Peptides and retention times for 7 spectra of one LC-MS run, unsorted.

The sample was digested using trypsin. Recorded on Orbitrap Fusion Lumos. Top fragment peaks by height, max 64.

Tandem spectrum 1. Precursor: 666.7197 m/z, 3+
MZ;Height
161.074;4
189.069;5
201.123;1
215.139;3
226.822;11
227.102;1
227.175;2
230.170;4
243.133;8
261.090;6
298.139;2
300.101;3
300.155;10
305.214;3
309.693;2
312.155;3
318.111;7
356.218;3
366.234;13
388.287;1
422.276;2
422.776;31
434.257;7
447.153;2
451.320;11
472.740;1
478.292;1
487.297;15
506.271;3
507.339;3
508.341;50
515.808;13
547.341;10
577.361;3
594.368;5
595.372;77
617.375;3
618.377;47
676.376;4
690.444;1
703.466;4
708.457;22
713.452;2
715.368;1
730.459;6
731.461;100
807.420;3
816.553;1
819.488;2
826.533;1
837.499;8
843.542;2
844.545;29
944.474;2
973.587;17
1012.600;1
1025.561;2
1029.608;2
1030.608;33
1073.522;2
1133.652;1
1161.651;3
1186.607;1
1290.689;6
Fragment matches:
internal GM-CO	161.074
internal GM	189.069
internal IS	201.123
internal LE-CO	215.139
internal LL	227.175
internal LE	243.133
internal ME	261.090
internal EGM-H2O	300.101
internal LEG	300.155
intact tag	305.214
internal EGM	318.111
internal LLE	356.218
b1+	434.257
internal EGME	447.153
y1+	451.320
y2+	508.341
b2+	547.341
y3-H2O+	577.361
y3+	595.372
b3+	618.377
y4-H2O+	690.444
a4+	703.466
y4+	708.457
b4-H2O+	713.452
b4+	731.461
a5+	816.553
y5-H2O+	819.488
b5-H2O+	826.533
y5+	837.499
b5+	844.545
b6+	973.587
b7-H2O+	1012.600
y7+	1025.561
b7+	1030.608
a8+	1133.652
b8+	1161.651
b9+	1290.689
Sequence: (+304.21)-ELALLEGMEISGK(+304.21)
Confidence: 99%
RT (min): 86.6

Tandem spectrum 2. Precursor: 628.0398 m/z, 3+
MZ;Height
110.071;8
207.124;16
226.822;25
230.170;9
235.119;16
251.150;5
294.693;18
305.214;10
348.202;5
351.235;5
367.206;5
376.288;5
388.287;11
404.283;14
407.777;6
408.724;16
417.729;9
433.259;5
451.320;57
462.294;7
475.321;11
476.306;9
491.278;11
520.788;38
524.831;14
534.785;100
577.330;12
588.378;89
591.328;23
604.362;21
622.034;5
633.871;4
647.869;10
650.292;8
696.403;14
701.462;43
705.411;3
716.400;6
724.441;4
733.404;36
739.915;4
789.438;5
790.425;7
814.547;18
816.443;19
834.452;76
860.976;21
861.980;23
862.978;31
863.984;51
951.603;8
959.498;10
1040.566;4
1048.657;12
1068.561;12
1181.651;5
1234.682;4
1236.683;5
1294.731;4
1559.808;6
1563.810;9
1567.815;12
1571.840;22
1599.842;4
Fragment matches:
Imm-H	110.071
internal PH-CO	207.124
internal PH	235.119
internal HL	251.150
y2++	294.693
intact tag	305.214
internal PHL	348.202
y3++	351.235
a1+	376.288
b1+	404.283
y4++	407.777
y1+	451.320
b2+	475.321
y5++	476.306
y6++	524.831
b7++	534.785
y2+	588.378
b8++	591.328
b3+	604.362
prec-H2O+++	622.034
b9++	647.869
y3+	701.462
a4+	705.411
b10++	716.400
b4+	733.404
y10++	739.915
y4+	814.547
b5-H2O+	816.443
b5+	834.452
y5+	951.603
a7+	1040.566
y6+	1048.657
b7+	1068.561
b8+	1181.651
b9+	1294.731
Sequence: (+304.21)-VAEETPHLIHK(+304.21)
Confidence: 99%
RT (min): 51.7

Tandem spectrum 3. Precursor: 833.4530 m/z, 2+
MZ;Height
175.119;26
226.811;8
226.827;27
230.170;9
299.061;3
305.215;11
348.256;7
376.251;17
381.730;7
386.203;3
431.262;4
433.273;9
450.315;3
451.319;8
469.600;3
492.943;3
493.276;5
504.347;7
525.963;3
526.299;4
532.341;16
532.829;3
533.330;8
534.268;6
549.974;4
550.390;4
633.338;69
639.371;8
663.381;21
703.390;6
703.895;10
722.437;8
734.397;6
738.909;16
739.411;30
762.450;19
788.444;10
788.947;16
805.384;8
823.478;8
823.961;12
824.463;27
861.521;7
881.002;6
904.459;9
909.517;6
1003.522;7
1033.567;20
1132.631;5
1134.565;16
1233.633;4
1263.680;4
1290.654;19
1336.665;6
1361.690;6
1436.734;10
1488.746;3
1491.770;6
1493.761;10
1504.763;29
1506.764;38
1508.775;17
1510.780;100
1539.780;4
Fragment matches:
y1+	175.119
intact tag	305.215
a1+	348.256
b1+	376.251
y3-NH3+	386.203
b2+	433.273
a3+	504.347
b3+	532.341
y4+	534.268
y5+	633.338
b4+	663.381
b5+	762.450
y7+	805.384
b6+	861.521
y8+	904.459
y9+	1003.522
b8+	1033.567
b9+	1132.631
y10+	1134.565
y11+	1233.633
b10+	1263.680
y12+	1290.654
Sequence: (+304.21)-AGVMVVGDVMLDR
Confidence: 99%
RT (min): 81.2

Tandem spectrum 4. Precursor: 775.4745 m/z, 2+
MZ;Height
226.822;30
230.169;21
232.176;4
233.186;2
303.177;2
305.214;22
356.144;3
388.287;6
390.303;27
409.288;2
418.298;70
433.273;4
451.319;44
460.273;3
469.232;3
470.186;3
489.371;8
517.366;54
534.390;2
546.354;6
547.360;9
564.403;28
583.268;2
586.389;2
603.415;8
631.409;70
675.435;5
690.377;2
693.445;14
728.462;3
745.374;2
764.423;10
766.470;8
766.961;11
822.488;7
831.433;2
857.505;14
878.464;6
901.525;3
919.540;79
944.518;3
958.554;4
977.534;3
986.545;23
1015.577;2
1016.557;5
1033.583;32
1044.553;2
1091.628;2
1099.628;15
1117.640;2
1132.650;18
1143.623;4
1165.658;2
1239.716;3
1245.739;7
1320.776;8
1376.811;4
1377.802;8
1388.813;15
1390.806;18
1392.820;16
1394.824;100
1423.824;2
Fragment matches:
intact tag	305.214
internal PEE	356.144
a1+	390.303
b1+	418.298
y1+	451.319
y5++	460.273
internal PEEL	469.232
internal NPEE	470.186
a2+	489.371
b2+	517.366
y2+	564.403
a3+	603.415
b3+	631.409
y3-H2O+	675.435
y3+	693.445
b4+	728.462
prec-H2O++	766.470
prec-NH3++	766.961
y4+	822.488
b5+	857.505
y5-H2O+	901.525
y5+	919.540
a6+	958.554
b6+	986.545
y6-H2O+	1015.577
y6-NH3+	1016.557
y6+	1033.583
b7+	1099.628
y7+	1132.650
Sequence: (+304.21)-LVNPEELK(+304.21)
Confidence: 99%
RT (min): 69.6

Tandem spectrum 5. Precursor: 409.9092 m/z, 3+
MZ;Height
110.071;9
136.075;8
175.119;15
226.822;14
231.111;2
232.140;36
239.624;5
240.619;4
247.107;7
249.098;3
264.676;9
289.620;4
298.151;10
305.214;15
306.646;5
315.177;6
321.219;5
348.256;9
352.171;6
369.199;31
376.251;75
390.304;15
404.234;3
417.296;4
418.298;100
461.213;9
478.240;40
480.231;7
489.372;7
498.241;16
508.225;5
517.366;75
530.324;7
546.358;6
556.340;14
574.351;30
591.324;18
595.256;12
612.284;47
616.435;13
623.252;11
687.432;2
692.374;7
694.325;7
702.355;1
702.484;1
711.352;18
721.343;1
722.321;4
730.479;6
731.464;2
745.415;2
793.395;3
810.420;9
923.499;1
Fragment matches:
Imm-H	110.071
y1+	175.119
y2+	232.140
y4-H2O++	240.619
intact tag	305.214
y5++	306.646
y3-NH3+	352.171
y3+	369.199
a1+	390.304
prec-NH3+++	404.234
b1+	418.298
y4-H2O+	480.231
a2+	489.372
y4+	498.241
b2+	517.366
y5-NH3+	595.256
y5+	612.284
b3+	616.435
y6-NH3+	694.325
a4+	702.484
y6+	711.352
b4+	730.479
y7-NH3+	793.395
y7+	810.420
Sequence: (+304.21)-LVVNEHGR
Confidence: 99%
RT (min): 37.9

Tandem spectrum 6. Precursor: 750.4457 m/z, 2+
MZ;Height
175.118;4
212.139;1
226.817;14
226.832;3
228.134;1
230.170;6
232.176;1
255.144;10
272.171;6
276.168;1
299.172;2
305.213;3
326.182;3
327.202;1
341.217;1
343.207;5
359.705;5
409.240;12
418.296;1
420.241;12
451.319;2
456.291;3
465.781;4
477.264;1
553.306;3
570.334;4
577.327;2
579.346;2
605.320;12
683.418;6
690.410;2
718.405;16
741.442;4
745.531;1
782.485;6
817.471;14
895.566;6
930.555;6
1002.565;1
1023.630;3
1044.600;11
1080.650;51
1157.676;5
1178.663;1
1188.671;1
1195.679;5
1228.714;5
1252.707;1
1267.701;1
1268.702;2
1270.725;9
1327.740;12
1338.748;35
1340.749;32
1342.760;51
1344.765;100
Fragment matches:
y1+	175.118
y2-NH3+	255.144
y2+	272.171
internal GQI	299.172
intact tag	305.213
y3-NH3+	326.182
internal VLN	327.202
internal QIV	341.217
y3+	343.207
b1+	420.241
y4+	456.291
b2+	477.264
y5-NH3+	553.306
y5+	570.334
a3+	577.327
b3+	605.320
y6+	683.418
a4+	690.410
b4+	718.405
prec-H2O++	741.442
y7+	782.485
b5+	817.471
y8+	895.566
b6+	930.555
y9+	1023.630
b7+	1044.600
y10+	1080.650
b8+	1157.676
b9+	1228.714
Sequence: (+304.21)-DGQIVLNIAPR
Confidence: 99%
RT (min): 67.4

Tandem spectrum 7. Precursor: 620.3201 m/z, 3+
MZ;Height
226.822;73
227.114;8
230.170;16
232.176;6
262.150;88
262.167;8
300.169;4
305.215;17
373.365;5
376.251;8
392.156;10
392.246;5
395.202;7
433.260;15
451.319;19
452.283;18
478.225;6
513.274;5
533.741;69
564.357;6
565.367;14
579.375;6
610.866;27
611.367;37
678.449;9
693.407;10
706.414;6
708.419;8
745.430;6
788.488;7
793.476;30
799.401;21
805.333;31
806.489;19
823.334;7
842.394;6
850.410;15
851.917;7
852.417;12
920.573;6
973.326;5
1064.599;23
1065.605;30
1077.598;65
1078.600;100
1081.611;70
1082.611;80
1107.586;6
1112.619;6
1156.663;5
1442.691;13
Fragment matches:
y2+	262.150
intact tag	305.215
b1+	452.283
y4+	478.225
y9++	533.741
b2+	565.367
b3+	678.449
b4+	793.476
b11++	799.401
y7-H2O+	805.333
y7+	823.334
Sequence: (+304.21)-FLIDSRDTETDSR
Confidence: 99%
RT (min): 57.1